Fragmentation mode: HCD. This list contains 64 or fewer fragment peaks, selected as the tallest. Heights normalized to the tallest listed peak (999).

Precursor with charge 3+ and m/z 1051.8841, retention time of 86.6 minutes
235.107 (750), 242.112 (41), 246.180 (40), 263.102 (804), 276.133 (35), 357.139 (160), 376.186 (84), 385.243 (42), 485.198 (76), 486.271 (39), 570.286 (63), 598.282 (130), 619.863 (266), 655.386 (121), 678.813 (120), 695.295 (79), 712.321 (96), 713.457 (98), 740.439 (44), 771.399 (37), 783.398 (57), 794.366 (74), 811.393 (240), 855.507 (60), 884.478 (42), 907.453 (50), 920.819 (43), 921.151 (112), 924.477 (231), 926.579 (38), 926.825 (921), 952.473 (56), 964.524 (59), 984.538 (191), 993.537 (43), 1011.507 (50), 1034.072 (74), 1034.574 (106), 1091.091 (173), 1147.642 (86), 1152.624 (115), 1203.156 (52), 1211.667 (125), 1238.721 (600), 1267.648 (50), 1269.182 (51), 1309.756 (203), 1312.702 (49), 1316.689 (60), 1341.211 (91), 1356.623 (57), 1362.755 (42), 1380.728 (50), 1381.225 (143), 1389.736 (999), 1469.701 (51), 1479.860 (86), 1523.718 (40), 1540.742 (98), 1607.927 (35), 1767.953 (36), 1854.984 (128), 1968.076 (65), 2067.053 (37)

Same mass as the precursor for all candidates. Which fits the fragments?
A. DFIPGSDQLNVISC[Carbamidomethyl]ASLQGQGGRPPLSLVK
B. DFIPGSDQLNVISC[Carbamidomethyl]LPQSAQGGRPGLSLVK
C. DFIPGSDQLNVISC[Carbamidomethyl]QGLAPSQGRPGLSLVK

C. A count of matched b and y ions gives 17 for A, 19 for B and 25 for C.

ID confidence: 0.99
Assigned peaks:
1389.736,y27^2+
926.825,y27^3+
263.102,b2
235.107,a2
1238.721,y12
619.863,y12^2+
1309.756,y13
984.538,y19^2+
1091.091,y21^2+
357.139,int. PGSD
1381.225,y27-17^2+
598.282,int. PGSDQL
1854.984,y18
1211.667,y23^2+
655.386,y13^2+
1034.574,y20^2+ 13C
713.457,y7
1341.211,y26^2+
1479.860,y15
1147.642,y22^2+
376.186,b3
485.198,int. PGSDQ
1034.072,y20^2+
1968.076,y19
964.524,y28^3+
1203.156,y23-17^2+
1269.182,y24^2+
1380.728,y27-18^2+
1312.702,y25^2+
740.439,y15^2+
884.478,y17^2+
242.112,int. PGS
246.180,y2
926.579,y9
1767.953,y17
1607.927,y16